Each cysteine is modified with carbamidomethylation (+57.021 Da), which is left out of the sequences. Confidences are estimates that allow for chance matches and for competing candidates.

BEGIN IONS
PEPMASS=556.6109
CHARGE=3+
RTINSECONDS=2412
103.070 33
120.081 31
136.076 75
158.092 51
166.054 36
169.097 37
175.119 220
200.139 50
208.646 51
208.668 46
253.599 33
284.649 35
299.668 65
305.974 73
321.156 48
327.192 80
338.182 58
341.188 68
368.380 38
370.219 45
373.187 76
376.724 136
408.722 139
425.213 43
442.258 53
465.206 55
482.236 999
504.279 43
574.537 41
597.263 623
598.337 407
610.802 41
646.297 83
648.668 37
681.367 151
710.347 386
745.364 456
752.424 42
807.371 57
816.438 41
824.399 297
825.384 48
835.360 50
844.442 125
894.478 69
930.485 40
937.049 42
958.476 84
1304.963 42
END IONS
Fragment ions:
175.119: y1
338.182: y2
425.213: y3
482.236: y4
597.263: y5
710.347: y6
370.219: b3
598.337: b5
299.668: b5(2+)
745.364: b6
373.187: b6(2+)
844.442: b7
958.476: b8
158.092: y1-NH3
321.156: y2-NH3
465.206: y4-NH3
807.371: y7-NH3
681.367: b6-CH4SO
894.478: b8-CH4SO
816.438: a7
930.485: a8
136.076: Imm-Y
Best match: VNRIDM(ox)VNLDGSYR (0.99)
Theoretical neutral mass: 1666.8097 Da | Precursor mass error: +0.7 ppm | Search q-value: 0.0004 | Protein: Low-density lipoprotein receptor-related protein 2 (LRP2, P98164) | Position in protein: 488-501 | Stretches of unproven order: V1-R3, I4-D5

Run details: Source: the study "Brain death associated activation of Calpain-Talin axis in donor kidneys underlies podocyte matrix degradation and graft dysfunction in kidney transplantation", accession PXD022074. The sample analysed here came from Homo sapiens. The sample: run type: fraction series; material: kidney cortex biopsy, pooled; fraction: gel slice 01. Protease: trypsin. These spectra were measured on Q Exactive HF.